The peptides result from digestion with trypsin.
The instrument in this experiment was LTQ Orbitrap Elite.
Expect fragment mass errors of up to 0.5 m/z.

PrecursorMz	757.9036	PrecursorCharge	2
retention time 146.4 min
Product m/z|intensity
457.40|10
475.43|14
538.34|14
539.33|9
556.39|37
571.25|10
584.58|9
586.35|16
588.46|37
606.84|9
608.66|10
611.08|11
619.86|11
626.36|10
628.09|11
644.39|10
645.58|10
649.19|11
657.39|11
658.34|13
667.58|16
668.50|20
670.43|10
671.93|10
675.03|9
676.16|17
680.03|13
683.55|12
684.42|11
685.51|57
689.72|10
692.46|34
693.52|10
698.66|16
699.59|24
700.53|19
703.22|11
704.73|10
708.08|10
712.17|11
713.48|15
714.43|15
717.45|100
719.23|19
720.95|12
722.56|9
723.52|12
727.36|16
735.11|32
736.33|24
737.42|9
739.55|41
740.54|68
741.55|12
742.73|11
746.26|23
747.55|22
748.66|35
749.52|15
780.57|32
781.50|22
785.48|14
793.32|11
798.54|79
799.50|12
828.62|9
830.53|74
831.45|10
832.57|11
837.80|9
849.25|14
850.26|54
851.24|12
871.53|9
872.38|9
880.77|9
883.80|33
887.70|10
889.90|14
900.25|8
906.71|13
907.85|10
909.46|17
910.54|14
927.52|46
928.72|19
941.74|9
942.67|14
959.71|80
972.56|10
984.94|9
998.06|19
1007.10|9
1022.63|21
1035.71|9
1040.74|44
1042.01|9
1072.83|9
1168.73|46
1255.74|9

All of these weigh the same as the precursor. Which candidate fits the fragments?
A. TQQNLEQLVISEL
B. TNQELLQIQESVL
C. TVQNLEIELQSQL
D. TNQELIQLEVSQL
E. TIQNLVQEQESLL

The answer is C.

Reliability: secure, 99%
Ions assigned: 475.43 -> y4, 538.34 -> b5-18, 556.39 -> b5, 588.46 -> y5, 685.51 -> b6, 717.45 -> y6, 748.66 -> precursor-18(2+), 798.54 -> b7, 799.50 -> b7 isotope, 830.53 -> y7, 831.45 -> y7 isotope, 927.52 -> b8, 959.71 -> y8, 1022.63 -> b9-18, 1040.74 -> b9, 1168.73 -> b10, 1255.74 -> b11